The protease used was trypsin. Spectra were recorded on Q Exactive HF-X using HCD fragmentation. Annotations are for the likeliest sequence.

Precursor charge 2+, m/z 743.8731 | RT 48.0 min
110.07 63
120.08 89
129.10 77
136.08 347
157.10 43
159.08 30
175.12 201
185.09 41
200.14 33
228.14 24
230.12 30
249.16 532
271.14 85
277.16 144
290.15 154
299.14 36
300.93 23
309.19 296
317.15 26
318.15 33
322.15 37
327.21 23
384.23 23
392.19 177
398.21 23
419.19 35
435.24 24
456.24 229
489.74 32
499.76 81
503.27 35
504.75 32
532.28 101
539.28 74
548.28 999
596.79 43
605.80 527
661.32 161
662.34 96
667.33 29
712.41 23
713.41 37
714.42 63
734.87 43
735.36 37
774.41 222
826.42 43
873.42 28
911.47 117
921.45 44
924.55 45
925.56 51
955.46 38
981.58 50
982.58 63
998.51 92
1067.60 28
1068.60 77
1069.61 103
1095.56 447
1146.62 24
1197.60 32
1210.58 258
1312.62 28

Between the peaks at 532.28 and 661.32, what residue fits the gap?
Spacing 129.04 -> glutamate (E), residue mass 129.04.

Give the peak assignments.
H immonium = 110.07; Y immonium = 136.08; internal-PS-CO = 157.10; y1 = 175.12; internal-PS = 185.09; a2 = 249.16; b2 = 277.16; y2 = 290.15; internal-PSH = 322.15; b3 = 392.19; y3 = 419.19; internal-PSHL = 435.24; y7^2+ = 456.24; y8^2+ = 499.76; y4 = 532.28; y9-H2O^2+ = 539.28; y9^2+ = 548.28; y10-H2O^2+ = 596.79; y10^2+ = 605.80; y5 = 661.32; y11^2+ = 662.34; prec-H2O^2+ = 734.87; prec-NH3^2+ = 735.36; y6 = 774.41; b7 = 826.42; y7 = 911.47; b8 = 955.46; y8 = 998.51; y9 = 1095.56; b10 = 1197.60; y10 = 1210.58; b11 = 1312.62

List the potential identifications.
#1 YIDPSHLELEDR (99%)

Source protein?
Small ribosomal subunit protein uS5 (rpsE, A0AAW9JV27, Carnobacterium maltaromaticum), residues 3 to 14.